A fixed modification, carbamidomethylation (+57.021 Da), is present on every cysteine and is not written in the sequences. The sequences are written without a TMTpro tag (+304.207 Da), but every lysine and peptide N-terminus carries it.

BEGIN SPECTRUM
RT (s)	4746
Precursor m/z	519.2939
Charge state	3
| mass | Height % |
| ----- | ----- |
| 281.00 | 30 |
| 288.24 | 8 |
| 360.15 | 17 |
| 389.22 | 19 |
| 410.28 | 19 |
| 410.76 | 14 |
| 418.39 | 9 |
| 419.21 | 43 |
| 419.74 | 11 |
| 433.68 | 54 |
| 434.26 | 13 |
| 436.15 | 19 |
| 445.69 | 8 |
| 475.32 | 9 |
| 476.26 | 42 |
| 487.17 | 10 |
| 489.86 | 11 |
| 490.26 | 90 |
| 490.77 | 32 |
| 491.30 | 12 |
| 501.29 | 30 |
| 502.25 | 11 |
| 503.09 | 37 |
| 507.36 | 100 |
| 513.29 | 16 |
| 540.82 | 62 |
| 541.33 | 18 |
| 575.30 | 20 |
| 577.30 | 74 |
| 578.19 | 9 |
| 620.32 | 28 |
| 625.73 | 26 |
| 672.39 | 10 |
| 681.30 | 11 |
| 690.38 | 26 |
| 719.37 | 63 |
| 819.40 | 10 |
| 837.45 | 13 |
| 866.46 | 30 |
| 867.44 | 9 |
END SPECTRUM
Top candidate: ADEVFLTSTLR
Probability: 99%
PTMs: only the fixed ones; Calculated mass: 1554.8578 Da; Precursor error: +1.3 ppm; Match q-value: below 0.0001; Protein: aminodeoxychorismate lyase (KY5_1331c, A0A291Q3R9); Species: Streptomyces formicae; Measured neutral mass: 1554.860 Da
Fragment ions: b6 2+ 490.26; y5 577.30; b4 719.37; b7 2+ 540.82; b5 2+ 433.68; y7 2+ 419.21; y4 476.26; b5 866.46; b3 620.32; y6 690.38; b8-H2O 2+ 575.30; y3 389.22; p-H2O 3+ 513.29; y7 837.45; y6-H2O 672.39; y5 iso1 578.19; b5 iso1 867.44; y2 288.24

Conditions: The sample was prepared from Streptomyces formicae. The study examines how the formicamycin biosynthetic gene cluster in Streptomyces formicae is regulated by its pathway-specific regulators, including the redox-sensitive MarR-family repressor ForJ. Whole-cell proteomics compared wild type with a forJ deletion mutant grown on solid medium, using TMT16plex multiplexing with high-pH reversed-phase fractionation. Recorded for this sample: material: whole-cell biomass; medium: SFM agar; time: 5 days growth. Digestion protease: trypsin. Acquisition details: instrument Orbitrap Eclipse, fragmentation CID. Expect fragment mass errors of up to 0.5 m/z.